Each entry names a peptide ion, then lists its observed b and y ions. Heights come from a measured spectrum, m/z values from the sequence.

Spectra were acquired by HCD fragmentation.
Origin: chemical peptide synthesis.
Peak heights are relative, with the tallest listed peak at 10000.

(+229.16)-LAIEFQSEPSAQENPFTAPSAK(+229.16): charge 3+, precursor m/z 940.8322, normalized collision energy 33
631.40; 10000 y4 | 1147.62; 3799 b8 | 803.49; 2300 b5 | 1047.60; 2300 y8
702.43; 2200 y5 | 656.42; 1500 b4 | 931.55; 1300 b6 | 376.28; 900 y1
527.38; 800 b3 | 1018.58; 800 b7 | 316.20; 500 y4++ | 447.31; 500 y2
524.31; 500 y8++ | 950.55; 500 y7 | 1161.65; 500 y9 | 343.25; 400 b1
534.34; 400 y3 | 1402.74; 400 b11 | 414.29; 300 b2 | 837.44; 300 y14++
1331.70; 300 b10 | 1290.69; 200 y10 | 1659.84; 200 b13 | 1773.89; 200 b14

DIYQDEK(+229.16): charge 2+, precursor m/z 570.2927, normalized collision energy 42
620.35; 10000 y3 | 505.32; 7998 y2 | 376.28; 7100 y1 | 229.12; 2500 b2
748.40; 2400 y4 | 911.47; 1100 y5

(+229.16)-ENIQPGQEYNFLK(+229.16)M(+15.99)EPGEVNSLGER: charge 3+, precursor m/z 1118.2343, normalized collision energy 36
714.40; 10000 b4 | 1057.53; 5757 y10 | 1288.64; 5000 b9 | 586.34; 3789 b3
473.26; 3030 b2 | 175.12; 1818 y1 | 359.21; 1666 b1 | 1010.55; 1666 b13++
774.41; 1364 y7 | 996.53; 1212 b7 | 1186.57; 1212 y11 | 1320.15; 1212 y21++
1125.57; 1061 b8 | 474.27; 757 y4 | 561.30; 757 y5 | 361.18; 606 y3
675.34; 606 y6 | 1148.59; 606 b15++ | 868.47; 454 b6 | 1402.68; 454 b10
845.94; 303 y13++ | 902.48; 303 y14++ | 960.47; 303 y9 | 976.01; 303 y15++
1033.03; 303 y16++ | 1084.07; 303 b14++ | 1114.56; 303 y17++ | 1271.63; 303 y20++
1333.61; 303 y12 | 1549.75; 303 b11 | 1662.83; 303 b12 | 811.45; 152 b5
903.45; 152 y8 | 1290.15; 152 b18++ | 1589.79; 152 b24++

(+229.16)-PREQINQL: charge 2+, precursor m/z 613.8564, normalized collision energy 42
484.28; 10000 b6++ | 370.72; 7417 b4++ | 967.55; 5269 b6 | 740.43; 4839 b4
612.37; 4194 b3 | 427.26; 1827 b5++ | 548.31; 1827 b7++ | 132.10; 1505 y1
853.51; 1398 b5 | 483.32; 1183 b2 | 260.16; 645 y2

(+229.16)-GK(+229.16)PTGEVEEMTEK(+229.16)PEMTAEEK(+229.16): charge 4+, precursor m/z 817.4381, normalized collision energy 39
514.81; 10000 b6++ | 693.39; 8398 b9++ | 1163.58; 7202 y8 | 628.87; 5698 b8++
702.06; 4500 b13+++ | 376.28; 4399 y1 | 806.45; 3899 y5 | 505.32; 3601 y2
564.34; 3601 b7++ | 705.40; 3101 y4 | 760.92; 2800 y9++ | 634.36; 2600 y3
777.42; 2500 b15+++ | 644.45; 2400 b2 | 322.73; 2200 b2++ | 758.91; 2100 b10++
937.49; 2100 y6 | 941.49; 1600 y12++ | 873.95; 1500 b12++ | 875.97; 1500 y11++
809.43; 1300 b11++ | 450.29; 1200 b5++ | 1070.53; 1200 y14++ | 1052.58; 1100 b13++
421.78; 1000 b4++ | 1028.61; 1000 b6 | 1006.01; 900 y13++ | 1066.53; 800 y7
287.19; 700 b1 | 825.44; 700 y10++ | 821.10; 600 b16+++ | 1120.07; 600 y15++
854.78; 500 b17+++ | 1312.15; 500 y19++ | 1385.77; 500 b9 | 582.29; 400 y8++
921.48; 400 b19+++ | 964.49; 400 b20+++ | 1127.68; 400 b7 | 1256.73; 400 b8
371.25; 200 b3++ | 734.41; 200 b14+++ | 878.46; 200 b18+++

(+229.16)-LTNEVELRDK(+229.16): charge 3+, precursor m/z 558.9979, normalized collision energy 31
559.32; 10000 y7++ | 380.75; 700 y4++ | 494.80; 300 y6++ | 687.39; 300 b4
915.50; 300 b6 | 558.34; 200 b3 | 666.87; 100 y9++

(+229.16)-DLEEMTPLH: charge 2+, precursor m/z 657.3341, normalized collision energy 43
156.08; 10000 y1 | 716.37; 8701 b4 | 587.32; 5000 b3 | 847.41; 2800 b5
345.20; 2600 b1 | 458.28; 1899 b2 | 948.45; 900 b6 | 269.16; 800 y2
366.21; 500 y3 | 1045.51; 100 b7

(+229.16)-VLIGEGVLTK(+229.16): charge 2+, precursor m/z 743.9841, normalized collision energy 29
932.56; 10000 y7 | 555.41; 8599 b3 | 442.32; 6099 b2 | 329.24; 6001 b1
741.47; 6001 b5 | 746.50; 5898 y5 | 1158.73; 5601 y9 | 1045.65; 4700 y8
376.28; 3701 y1 | 590.41; 3201 y3 | 897.56; 2800 b7 | 477.32; 2500 y2
1010.64; 2100 b8 | 1111.69; 1801 b9 | 689.48; 1500 y4 | 798.49; 1300 b6
612.43; 1100 b4 | 875.54; 1100 y6

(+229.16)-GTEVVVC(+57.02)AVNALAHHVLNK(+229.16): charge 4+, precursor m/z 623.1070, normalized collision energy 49
517.28; 10000 b3 | 616.35; 9702 b4 | 715.42; 4900 b5 | 603.40; 3501 y3
702.47; 2500 y4 | 490.32; 2000 y2 | 376.28; 1500 y1 | 839.53; 1400 y5
388.24; 1100 b2 | 814.49; 1100 b6 | 420.27; 500 y5++ | 287.19; 400 b1
974.52; 300 b7 | 976.59; 300 y6 | 488.80; 200 y6++ | 1047.63; 200 y7

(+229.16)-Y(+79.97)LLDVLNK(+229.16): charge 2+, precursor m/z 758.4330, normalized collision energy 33
814.39; 10000 b4 | 702.47; 8398 y4 | 376.28; 5000 y1 | 490.32; 4700 y2
473.20; 4500 b1 | 603.40; 4199 y3 | 699.37; 3101 b3 | 586.28; 2800 b2
817.50; 2800 y5 | 913.46; 2700 b5 | 1026.55; 2100 b6 | 1043.67; 1600 y7
930.58; 1500 y6 | 1140.59; 900 b7